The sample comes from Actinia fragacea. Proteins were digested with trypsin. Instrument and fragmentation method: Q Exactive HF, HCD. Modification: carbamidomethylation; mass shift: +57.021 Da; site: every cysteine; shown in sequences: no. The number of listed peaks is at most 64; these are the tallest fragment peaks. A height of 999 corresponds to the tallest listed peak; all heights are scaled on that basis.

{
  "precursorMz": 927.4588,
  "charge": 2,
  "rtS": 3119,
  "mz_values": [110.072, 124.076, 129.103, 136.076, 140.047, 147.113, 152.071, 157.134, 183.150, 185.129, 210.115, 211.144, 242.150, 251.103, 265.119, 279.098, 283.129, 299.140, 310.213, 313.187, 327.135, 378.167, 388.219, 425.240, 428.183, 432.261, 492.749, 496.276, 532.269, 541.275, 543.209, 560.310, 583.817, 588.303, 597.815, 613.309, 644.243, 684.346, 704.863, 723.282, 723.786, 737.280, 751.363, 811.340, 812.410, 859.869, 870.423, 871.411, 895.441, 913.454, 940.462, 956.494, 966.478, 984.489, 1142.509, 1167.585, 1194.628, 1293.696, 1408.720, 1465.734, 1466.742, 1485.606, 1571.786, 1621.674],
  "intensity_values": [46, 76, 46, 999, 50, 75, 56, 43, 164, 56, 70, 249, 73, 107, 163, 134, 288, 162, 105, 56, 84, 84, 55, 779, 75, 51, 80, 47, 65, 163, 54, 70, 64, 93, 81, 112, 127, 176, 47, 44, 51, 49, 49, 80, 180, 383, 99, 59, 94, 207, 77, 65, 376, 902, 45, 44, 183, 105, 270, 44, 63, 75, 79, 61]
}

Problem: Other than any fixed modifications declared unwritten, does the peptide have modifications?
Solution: The answer is no.

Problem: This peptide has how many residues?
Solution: The peptide has 16 residues.

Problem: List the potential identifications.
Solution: LQAYHAQTAPLVDYYT
Certainty: 0.99

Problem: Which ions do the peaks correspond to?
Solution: {"Imm-Y": 136.076, "b9": 984.489, "internal-PLVD": 425.240, "b9-H2O": 966.478, "y2": 283.129, "b13": 1408.720, "internal-PL": 211.144, "b8": 913.454, "b11": 1194.628, "b7": 812.410, "b6": 684.346, "internal-PL-CO": 183.150, "b10++": 541.275, "y2-H2O": 265.119, "internal-YY-CO": 299.140, "internal-DY": 279.098, "b5": 613.309, "internal-DY-CO": 251.103, "b12": 1293.696, "internal-PLV": 310.213, "y7": 870.423, "b8-H2O": 895.441, "internal-PLVDY": 588.303, "internal-VDY": 378.167, "internal-YY": 327.135, "b11++": 597.815, "b9++": 492.749, "b14": 1571.786, "y3-H2O": 428.183, "b2": 242.150, "a9": 956.494, "b10-H2O++": 532.269, "b3": 313.187, "y4-H2O": 543.209, "internal-PLVDYY": 751.363, "b13++": 704.863, "Imm-H": 110.072}

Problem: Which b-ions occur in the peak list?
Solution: b2, b3, b5, b6, b7, b8, b9, b10, b11, b12, b13 and b14.

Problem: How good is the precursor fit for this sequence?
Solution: The error is +1.9 ppm relative to the theoretical m/z of 927.4571.